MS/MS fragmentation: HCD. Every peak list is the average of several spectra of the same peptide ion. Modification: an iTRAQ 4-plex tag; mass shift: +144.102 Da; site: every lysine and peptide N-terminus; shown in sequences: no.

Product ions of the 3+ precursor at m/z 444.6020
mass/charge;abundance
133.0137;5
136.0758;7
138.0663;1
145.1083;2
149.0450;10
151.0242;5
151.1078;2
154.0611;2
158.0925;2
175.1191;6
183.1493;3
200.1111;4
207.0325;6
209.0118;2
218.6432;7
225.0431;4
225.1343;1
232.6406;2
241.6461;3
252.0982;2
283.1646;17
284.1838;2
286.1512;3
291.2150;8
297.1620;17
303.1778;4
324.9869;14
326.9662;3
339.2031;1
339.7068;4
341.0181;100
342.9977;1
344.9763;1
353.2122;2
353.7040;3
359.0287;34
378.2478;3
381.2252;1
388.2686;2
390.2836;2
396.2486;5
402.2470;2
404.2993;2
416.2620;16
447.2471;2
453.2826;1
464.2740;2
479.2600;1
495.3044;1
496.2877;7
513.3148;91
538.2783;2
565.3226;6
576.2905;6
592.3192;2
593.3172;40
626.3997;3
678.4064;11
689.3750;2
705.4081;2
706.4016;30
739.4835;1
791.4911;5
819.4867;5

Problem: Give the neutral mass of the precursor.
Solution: By the relation M = (m/z − 1.00728) × 3, M is 1330.784 Da.

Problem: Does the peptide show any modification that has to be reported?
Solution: None.

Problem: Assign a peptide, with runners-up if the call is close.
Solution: RYELIPLQR
Reliability: confident

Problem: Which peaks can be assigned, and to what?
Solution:
m/z 136.0758: immonium Y
m/z 145.1083: intact tag
m/z 151.1078: b1++
m/z 158.0925: y1-NH3+
m/z 175.1191: y1+
m/z 232.6406: b2++
m/z 286.1512: y2-NH3+
m/z 297.1620: b3++
m/z 303.1778: y2+
m/z 339.2031: internal PLQ
m/z 353.7040: b4++
m/z 416.2620: y3+
m/z 447.2471: b2-NH3+
m/z 464.2740: b2+
m/z 495.3044: y4-H2O+
m/z 496.2877: y4-NH3+
m/z 513.3148: y4+
m/z 565.3226: a3+
m/z 576.2905: b3-NH3+
m/z 593.3172: b3+
m/z 626.3997: y5+
m/z 678.4064: a4+
m/z 689.3750: b4-NH3+
m/z 706.4016: b4+
m/z 739.4835: y6+
m/z 791.4911: a5+
m/z 819.4867: b5+

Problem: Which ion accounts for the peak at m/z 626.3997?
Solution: The ion y5+ accounts for m/z 626.3997: the last 5 residues (IPLQR), charge 1+.

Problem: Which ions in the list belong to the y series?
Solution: y1, y2, y3, y4, y5 and y6.

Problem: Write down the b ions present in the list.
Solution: b1, b2, b3, b4 and b5.